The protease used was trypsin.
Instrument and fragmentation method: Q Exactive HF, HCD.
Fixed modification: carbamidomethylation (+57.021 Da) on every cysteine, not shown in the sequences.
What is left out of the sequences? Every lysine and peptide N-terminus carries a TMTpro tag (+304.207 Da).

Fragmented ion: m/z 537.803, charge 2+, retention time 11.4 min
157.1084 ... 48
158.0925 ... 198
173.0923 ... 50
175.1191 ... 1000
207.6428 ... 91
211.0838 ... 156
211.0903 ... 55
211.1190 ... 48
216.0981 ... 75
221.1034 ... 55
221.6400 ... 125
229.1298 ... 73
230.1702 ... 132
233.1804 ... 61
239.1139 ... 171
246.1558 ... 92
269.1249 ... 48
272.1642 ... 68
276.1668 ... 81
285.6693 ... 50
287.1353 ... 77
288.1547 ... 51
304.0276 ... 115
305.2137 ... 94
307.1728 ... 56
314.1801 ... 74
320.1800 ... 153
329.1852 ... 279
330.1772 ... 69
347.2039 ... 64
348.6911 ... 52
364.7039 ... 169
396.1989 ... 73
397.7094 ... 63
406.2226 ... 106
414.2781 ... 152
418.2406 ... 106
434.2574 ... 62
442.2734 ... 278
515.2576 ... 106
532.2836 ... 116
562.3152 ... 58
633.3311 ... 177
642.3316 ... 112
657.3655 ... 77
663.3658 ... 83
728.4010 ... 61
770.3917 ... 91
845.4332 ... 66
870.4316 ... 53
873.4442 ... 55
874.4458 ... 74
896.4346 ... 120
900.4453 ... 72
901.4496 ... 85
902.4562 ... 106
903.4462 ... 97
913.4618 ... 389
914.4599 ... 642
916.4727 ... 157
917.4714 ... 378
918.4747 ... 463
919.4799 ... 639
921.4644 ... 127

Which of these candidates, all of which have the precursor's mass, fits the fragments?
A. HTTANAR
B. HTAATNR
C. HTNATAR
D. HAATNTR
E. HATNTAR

Candidate C: HTNATAR.

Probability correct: 0.99
Assigned peaks:
175.1191,y1
442.2734,b1
158.0925,y1-NH3
633.3311,y6
364.7039,b4++
414.2781,a1
532.2836,y5
418.2406,y4
515.2576,y5-NH3
406.2226,b5-H2O++
305.2137,whole tag
246.1558,y2
287.1353,internal TNA
657.3655,b3
229.1298,y2-NH3
330.1772,y3-NH3
347.2039,y3
728.4010,b4
157.1084,y1-H2O
269.1249,internal TNA-H2O